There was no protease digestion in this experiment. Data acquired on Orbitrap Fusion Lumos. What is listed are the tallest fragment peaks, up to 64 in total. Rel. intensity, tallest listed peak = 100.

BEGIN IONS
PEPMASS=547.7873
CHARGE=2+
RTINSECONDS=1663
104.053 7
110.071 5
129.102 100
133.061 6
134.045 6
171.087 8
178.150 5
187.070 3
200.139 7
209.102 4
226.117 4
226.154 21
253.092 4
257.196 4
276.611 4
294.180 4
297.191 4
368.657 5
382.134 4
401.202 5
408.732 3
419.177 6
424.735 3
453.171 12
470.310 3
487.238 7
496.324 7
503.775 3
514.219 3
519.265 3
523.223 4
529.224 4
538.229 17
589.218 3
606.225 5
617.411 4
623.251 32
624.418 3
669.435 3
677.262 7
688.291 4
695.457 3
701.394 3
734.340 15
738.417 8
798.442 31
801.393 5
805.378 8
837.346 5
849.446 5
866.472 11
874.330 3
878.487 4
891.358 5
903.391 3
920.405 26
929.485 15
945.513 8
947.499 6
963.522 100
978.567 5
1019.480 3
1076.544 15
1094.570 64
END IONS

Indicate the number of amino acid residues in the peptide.
The peptide is 9 residues long.

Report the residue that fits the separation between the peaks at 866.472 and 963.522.
Observed 97.050, residue mass 97.053, matched to proline (P).

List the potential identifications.
MPQNKTTKF
Assignment confidence: 99%

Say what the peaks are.
- 104.053: Imm-M
- 294.180: y2
- 401.202: b7(2+)
- 424.735: y7-18(2+)
- 738.417: y6
- 801.393: b7
- 849.446: y7-17
- 866.472: y7
- 929.485: b8
- 945.513: y8-18
- 963.522: y8
- 1094.570: parent

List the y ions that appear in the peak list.
y2, y6, y7 and y8.